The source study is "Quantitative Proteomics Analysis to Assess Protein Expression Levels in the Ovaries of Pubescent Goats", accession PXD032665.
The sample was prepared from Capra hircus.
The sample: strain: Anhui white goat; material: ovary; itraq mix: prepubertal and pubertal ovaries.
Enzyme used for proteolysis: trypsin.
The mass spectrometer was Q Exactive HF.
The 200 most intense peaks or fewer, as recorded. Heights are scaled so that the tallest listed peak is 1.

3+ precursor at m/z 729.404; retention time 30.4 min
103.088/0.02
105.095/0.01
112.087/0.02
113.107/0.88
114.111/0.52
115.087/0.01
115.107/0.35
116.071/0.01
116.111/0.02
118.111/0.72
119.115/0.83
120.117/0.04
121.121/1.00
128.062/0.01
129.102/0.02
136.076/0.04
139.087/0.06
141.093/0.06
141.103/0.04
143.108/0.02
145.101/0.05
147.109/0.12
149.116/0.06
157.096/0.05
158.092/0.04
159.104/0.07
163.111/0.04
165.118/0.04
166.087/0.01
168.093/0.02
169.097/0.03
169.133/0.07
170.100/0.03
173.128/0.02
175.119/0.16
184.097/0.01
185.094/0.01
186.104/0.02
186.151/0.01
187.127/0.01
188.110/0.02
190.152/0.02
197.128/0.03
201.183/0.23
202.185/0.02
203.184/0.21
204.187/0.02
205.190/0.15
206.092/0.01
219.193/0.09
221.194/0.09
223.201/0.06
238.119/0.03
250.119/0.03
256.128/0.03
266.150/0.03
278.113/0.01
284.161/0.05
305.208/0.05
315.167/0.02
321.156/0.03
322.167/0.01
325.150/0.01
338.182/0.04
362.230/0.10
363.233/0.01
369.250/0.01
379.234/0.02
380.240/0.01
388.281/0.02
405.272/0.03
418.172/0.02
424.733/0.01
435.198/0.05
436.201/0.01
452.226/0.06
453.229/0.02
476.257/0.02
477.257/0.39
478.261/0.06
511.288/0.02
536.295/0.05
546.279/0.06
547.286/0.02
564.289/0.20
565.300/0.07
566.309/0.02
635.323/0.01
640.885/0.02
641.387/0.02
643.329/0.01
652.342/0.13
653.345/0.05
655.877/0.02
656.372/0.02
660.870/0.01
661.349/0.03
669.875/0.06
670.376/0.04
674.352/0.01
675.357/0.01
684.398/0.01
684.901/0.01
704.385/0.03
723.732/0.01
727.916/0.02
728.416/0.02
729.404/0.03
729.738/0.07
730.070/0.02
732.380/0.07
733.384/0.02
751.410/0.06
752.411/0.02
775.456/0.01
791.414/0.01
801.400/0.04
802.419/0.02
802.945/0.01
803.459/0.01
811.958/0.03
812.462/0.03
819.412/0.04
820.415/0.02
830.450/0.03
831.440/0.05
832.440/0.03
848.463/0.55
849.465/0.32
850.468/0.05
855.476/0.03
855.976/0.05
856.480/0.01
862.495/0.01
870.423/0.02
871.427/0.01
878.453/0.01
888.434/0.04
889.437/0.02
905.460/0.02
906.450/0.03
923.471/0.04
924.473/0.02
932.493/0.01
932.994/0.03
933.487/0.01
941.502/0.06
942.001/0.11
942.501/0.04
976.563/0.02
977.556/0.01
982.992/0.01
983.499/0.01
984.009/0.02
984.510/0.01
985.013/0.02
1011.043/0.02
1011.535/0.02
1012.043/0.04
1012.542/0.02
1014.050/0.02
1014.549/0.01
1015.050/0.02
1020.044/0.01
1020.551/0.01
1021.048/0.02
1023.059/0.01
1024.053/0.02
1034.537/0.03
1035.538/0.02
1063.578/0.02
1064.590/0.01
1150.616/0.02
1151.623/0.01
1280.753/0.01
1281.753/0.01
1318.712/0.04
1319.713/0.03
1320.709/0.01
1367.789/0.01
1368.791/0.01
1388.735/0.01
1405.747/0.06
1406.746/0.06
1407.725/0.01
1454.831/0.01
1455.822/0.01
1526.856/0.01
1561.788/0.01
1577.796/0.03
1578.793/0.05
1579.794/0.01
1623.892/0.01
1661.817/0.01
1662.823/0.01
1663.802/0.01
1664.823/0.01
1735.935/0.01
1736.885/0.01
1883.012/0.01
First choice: (itraq8)-GDSPASSK(itraq8)PVSINYR
Estimated probability: 99%
Modified residues: an iTRAQ 8-plex tag on the N-terminus and an iTRAQ 8-plex tag on K8 | Formula: C81[13C]14H156N26[15N]2O30 | Calculated mass: 2185.1953 Da | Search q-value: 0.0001 | Source protein: Fibronectin (FN1, A0A8C2PDG4) | Position in protein: 1658-1672 | Taxon: Capra hircus
What each peak is: 175.119 y1; 338.182 y2; 452.226 y3; 565.300 y4; 652.342 y5; 751.410 y6; 848.463 y7; 424.733 y7(2+); 1280.753 y8; 640.885 y8(2+); 1367.789 y9; 684.398 y9(2+); 1454.831 y10; 811.958 y12(2+); 855.476 y13(2+); 362.230 b1; 477.257 b2; 564.289 b3; 661.349 b4; 732.380 b5; 819.412 b6; 906.450 b7; 669.875 b8(2+); 158.092 y1-NH3; 321.156 y2-NH3; 435.198 y3-NH3; 635.323 y5-NH3; 830.450 y7-H2O; 831.440 y7-NH3; 803.459 y12-NH3(2+); 546.279 b3-H2O; 643.329 b4-H2O; 801.400 b6-H2O; 888.434 b7-H2O; 660.870 b8-H2O(2+); 802.945 b11-NH3(2+); 536.295 a3; 704.385 a5; 791.414 a6; 878.453 a7; 723.732 parent-NH3(3+); 729.404 parent(3+); 141.103 internal PA-CO; 169.097 internal PA; 169.133 internal PV-CO; 197.128 internal PV; 238.119 internal SPA-H2O; 250.119 internal NY-CO; 256.128 internal SPA; 266.150 internal PVS-H2O; 278.113 internal NY; 284.161 internal PVS; 315.167 internal SIN; 511.288 internal PVSIN; 674.352 internal PVSINY; 775.456 internal PASSK(itraq8); 112.087 imm. R-NH3; 136.076 imm. Y; 113.107 reporter ion; 114.111 reporter ion; 115.107 reporter ion; 116.111 reporter ion; 118.111 reporter ion; 119.115 reporter ion; 120.117 reporter ion; 121.121 reporter ion; 363.233 b1 13C; 436.201 y3-NH3 13C; 453.229 y3 13C; 478.261 b2 13C; 547.286 b3-H2O 13C; 566.309 y4 13C; 641.387 y8(2+) 13C; 653.345 y5 13C; 670.376 b8(2+) 13C; 684.901 y9(2+) 13C; 729.738 parent(3+) 13C; 730.070 parent(3+) 13C2; 733.384 b5 13C; 752.411 y6 13C; 812.462 y12(2+) 13C; 820.415 b6 13C; 832.440 y7-NH3 13C; 849.465 y7 13C; 850.468 y7 13C2; 855.976 y13(2+) 13C; 856.480 y13(2+) 13C2; 889.437 b7-H2O 13C; 1281.753 y8 13C; 1368.791 y9 13C